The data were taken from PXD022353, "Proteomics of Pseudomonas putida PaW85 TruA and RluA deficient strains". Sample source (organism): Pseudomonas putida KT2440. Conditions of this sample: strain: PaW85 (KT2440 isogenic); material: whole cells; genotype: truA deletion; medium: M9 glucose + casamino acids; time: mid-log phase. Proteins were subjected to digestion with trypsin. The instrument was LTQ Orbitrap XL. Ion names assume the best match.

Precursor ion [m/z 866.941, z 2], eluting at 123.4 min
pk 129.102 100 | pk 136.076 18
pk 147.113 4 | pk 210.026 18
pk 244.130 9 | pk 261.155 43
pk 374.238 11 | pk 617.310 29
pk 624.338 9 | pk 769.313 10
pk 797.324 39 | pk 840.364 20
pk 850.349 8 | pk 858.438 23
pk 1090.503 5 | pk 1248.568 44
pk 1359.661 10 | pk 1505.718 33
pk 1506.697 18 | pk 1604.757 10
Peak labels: 147.11 [y(1) +K]; 261.16 [y(2) +N]; 374.24 [y(3) +L]; 624.34 [y(5) +SY]; 1090.50 [y(9)]; 1248.57 [y(11) +SA]; 1505.72 [y(14) +GSI]; 1604.76 [y(15) +V]; 1359.66 [b(13)]; 129.10 [y(1)-18]; 244.13 [y(2)-17]; 858.44 [prec-17^2+]; 136.08 [Y immonium]
Leading candidate: KVGSISASSYESYLNK [0.99]
Theoretical neutral mass: 1731.8679 Da
Bond coverage: 8 of 15
Protein match: Amino acid ABC transporter, periplasmic amino acid-binding protein (PP_0657, Q88Q41)
Location: 144-159
Neutral mass: 1731.867 Da